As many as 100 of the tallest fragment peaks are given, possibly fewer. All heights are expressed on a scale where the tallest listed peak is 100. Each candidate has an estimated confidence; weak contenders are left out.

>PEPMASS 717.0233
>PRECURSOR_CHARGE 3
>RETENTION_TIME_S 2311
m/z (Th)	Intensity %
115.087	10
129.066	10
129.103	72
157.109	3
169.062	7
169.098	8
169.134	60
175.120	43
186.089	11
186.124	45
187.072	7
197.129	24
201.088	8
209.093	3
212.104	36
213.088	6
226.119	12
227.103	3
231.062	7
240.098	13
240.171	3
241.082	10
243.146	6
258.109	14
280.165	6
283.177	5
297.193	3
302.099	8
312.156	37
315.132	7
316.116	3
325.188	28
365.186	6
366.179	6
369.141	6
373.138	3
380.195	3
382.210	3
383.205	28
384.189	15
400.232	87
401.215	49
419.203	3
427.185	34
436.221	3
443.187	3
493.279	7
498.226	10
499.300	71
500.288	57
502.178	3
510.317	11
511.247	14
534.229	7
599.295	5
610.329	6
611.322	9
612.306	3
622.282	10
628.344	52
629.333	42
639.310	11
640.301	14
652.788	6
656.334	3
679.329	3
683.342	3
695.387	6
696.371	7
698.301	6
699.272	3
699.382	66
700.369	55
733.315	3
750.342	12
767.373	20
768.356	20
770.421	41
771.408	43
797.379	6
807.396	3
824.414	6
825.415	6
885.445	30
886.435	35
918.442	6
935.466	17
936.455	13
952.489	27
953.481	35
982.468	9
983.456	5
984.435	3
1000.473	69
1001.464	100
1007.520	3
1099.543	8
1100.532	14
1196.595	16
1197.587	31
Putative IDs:
1) GKPNIGQ[Deamidated]EQPVDDAAEVPQR: about even
2) GKPN[Deamidated]IGQEQPVDDAAEVPQR: about even
Too few site-determining ions to place the modification firmly.
Species: Homo sapiens | Observed mass: 2148.048 Da
Matched peaks (top candidate): y1-18 157.109; b2-17 169.098; y1 175.120; b2 186.124; internal DAA 258.109; b3 283.177; internal DDA 302.099; internal PVD 312.156; internal GQ[Deamidated]E 316.116; internal PNI 325.188; internal DDAA 373.138; b4-17 380.195; internal PNIG 382.210; y3-17 383.205; y3 400.232; internal PVDD 427.185; b5-17 493.279; y4 499.300; y5-18 610.329; y5-17 611.322; y5 628.344; internal PNIGQ[Deamidated]E 640.301; b7 696.371; y6 699.382; y7 770.421; b8-18 807.396; b8 825.415; y8 885.445; b9-18 935.466; b9-17 936.455; b9 953.481; y18^2+ 982.468; y9-17 983.456; y9 1000.473; y10 1099.543; y11 1196.595

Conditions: Organism of origin: Homo sapiens. The digesting enzyme was trypsin. The method of fragmentation was HCD.